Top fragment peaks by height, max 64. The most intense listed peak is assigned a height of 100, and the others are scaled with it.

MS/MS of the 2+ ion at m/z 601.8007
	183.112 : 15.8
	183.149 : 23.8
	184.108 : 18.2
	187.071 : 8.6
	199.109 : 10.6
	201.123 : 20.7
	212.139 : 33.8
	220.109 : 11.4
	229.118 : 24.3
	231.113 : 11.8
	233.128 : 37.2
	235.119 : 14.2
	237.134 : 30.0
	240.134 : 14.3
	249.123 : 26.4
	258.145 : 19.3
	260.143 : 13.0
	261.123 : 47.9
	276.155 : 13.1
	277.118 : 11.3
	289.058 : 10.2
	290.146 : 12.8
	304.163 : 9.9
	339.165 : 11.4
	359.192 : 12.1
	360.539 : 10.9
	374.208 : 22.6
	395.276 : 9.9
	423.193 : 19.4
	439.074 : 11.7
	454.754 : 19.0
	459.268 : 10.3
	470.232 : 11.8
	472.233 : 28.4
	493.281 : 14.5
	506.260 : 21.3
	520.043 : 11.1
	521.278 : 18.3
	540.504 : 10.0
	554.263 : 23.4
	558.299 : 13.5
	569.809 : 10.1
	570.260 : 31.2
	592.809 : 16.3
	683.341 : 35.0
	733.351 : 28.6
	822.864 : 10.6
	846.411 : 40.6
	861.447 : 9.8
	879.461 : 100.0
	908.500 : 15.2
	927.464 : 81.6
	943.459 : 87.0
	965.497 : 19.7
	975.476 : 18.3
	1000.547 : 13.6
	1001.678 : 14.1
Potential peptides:
1) MKPYIFM[+15.9949]EK	0.99
PTMs: oxidation on M7; Chemical formula: C56H87N11O14S2; Calculated monoisotopic mass: 1201.5875 Da; Explained intensity: 44%; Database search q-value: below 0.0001; Source protein: Small ribosomal subunit protein uS2 (rpsB, Q8KBK6); Protein positions: 28-36; Observed mass: 1201.587 Da; Order not fixed by the main ion series: M1-K2, E8-K9
Peaks accounted for: 258.15 y2-H2O, 260.14 b2, 276.16 y2, 277.12 y4-NH3 2+, 359.19 y3-CH4SO, 374.21 internal PYI, 423.19 y3, 472.23 y7 2+, 506.26 y4-CH4SO, 521.28 internal PYIF, 570.26 y4, 683.34 y5, 846.41 y6, 879.46 y7-CH4SO, 927.46 b7, 943.46 y7

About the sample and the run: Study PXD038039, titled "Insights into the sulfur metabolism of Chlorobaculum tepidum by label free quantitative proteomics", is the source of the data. Sample: Chlorobaculum tepidum TLS. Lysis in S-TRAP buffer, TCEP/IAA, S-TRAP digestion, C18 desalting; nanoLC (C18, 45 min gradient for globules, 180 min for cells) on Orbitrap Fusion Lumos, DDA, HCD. Sample conditions: material: whole cell lysate; time: 20 hours post incubation. Proteolysis was carried out with trypsin. MS/MS fragmentation: HCD.